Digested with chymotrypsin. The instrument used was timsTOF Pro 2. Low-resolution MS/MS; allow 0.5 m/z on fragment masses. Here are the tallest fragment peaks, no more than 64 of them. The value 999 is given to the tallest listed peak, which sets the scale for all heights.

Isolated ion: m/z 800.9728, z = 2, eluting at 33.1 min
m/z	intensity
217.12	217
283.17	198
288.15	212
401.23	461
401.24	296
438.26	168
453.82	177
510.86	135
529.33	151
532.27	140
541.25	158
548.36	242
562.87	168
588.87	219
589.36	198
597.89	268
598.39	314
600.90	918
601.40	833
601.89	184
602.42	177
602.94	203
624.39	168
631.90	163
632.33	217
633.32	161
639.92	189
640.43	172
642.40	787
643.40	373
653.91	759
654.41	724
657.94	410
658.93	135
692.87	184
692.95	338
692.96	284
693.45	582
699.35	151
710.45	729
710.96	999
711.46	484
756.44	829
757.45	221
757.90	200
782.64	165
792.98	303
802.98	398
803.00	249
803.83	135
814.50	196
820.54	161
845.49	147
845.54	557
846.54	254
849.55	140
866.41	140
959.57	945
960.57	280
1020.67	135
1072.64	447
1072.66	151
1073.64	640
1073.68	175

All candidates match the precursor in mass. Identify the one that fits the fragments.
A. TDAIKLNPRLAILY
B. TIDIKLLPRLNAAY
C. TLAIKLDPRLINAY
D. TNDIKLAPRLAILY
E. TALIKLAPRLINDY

TDAIKLNPRLAILY, candidate A.

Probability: 0.99
Matched peaks: 959.57: y8; 600.90: y10^2+; 756.44: b7; 642.40: b6; 653.91: b12^2+; 710.45: b13^2+; 845.54: y7; 401.23: b4; 1072.64: y9; 643.40: b6 iso1; 692.95: y12^2+; 960.57: y8 iso1; 846.54: y7 iso1; 757.45: b7 iso1; 217.12: b2; 288.15: b3; 624.39: b6-H2O; 529.33: b5